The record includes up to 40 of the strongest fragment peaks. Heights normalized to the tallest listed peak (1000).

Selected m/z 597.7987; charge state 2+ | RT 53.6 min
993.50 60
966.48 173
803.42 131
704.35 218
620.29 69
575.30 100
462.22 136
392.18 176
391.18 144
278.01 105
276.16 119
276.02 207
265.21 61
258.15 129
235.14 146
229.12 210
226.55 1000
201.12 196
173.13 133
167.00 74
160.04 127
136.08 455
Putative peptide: IDYVEIADEK
Conf.: 99%
Runners-up: none close
Modifications: none
Formula: C53H83N11O20
Matched intensity: 54%
Bonds covered: 7 of 9
Source protein: Pantothenate synthetase (panC, A0A1M7S0U7)
Location: 238-247
Neutral mass: 1193.583 Da
Order not fixed by the main ion series: I1-D2, E9-K10
Peaks accounted for: 136.08 immonium Y | 704.35 y6 | 229.12 b2 | 201.12 a2 | 392.18 b3 | 966.48 y8 | 391.18 y3 | 462.22 y4 | 803.42 y7 | 258.15 y2-H2O | 276.16 y2 | 575.30 y5 | 620.29 b5

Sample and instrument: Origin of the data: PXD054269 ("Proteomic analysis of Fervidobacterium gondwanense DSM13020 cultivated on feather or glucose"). Derived from Fervidobacterium gondwanense DSM 13020. The sample was digested using trypsin. Measured on Orbitrap Exploris 480.